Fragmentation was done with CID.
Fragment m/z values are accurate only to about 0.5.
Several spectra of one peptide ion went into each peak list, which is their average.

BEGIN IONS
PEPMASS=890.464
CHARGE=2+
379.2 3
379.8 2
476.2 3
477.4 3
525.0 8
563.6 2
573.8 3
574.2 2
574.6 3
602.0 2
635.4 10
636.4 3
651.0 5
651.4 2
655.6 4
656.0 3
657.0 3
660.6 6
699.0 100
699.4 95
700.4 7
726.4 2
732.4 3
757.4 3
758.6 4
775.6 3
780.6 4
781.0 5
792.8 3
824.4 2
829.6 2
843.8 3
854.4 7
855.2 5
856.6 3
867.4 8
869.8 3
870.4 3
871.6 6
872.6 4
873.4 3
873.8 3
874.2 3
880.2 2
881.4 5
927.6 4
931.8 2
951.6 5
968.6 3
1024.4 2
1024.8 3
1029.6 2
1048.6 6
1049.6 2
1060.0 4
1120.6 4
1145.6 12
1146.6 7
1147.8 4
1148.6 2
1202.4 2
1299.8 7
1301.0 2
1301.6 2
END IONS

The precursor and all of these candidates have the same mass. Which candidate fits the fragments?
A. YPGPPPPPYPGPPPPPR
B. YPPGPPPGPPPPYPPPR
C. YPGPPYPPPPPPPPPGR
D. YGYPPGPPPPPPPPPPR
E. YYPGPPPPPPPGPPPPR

YGYPPGPPPPPPPPPPR, choice D.

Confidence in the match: 99%
Interpreted peaks: y6 (660.6) | y7 (757.4) | y8 (854.4) | y9 (951.6) | y10 (1048.6) | y11 (1145.6) | y13 (1299.8) | y14^2 (699.0) | b6 (635.4) | b7 (732.4) | b8 (829.6) | b11 (1120.6) | b6 isotope (636.4) | y10 isotope (1049.6) | y11 isotope (1146.6) | y13 isotope (1301.0)